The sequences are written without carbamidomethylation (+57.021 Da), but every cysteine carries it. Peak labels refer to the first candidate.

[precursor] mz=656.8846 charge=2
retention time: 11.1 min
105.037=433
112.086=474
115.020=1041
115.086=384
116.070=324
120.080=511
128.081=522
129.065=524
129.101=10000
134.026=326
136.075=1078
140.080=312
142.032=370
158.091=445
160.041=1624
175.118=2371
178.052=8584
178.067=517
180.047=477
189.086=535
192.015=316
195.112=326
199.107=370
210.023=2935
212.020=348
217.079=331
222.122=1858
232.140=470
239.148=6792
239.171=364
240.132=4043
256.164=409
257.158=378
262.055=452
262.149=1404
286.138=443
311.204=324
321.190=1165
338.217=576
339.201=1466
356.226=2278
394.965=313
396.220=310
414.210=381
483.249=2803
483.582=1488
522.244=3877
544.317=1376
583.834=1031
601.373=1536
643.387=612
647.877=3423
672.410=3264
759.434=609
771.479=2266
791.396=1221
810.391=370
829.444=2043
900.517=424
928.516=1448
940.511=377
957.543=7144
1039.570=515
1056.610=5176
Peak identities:
601.373 y5+
672.410 y6+ +A
771.479 y7+ +V
900.517 y8+ +E
957.543 y9+ +G
1056.610 y10+ +V
257.158 b2+ +QK
356.226 b3+ +V
583.834 b11++
129.101 y1-H2O+
940.511 y9-NH3+
1039.570 y10-NH3+
239.148 b2-H2O+
240.132 b2-NH3+
338.217 b3-H2O+
339.201 b3-NH3+
396.220 b4-NH3+
647.877 prec-H2O++
286.138 int(VGE)
112.086 imm R-NH3
Proposed peptides: {"QKVGEVAANIRK": "99%"}
Modifications: none; Calculated monoisotopic mass: 1311.7623 Da; Bonds covered: 7 of 11; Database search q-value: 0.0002; Source protein: Large ribosomal subunit protein uL6 (rplF, P46786); Protein positions: 140-151; Neutral mass: 1311.755 Da

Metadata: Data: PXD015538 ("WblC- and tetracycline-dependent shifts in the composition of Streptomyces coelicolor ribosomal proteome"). The biological source of the sample is Streptomyces coelicolor A3(2). The sample: strain: A3(2); material: 70S ribosome fraction; genotype: wild type; treatment: untreated. Proteins were proteolysed with trypsin. The fragmentation method was HCD, and the measurements were made on Q Exactive.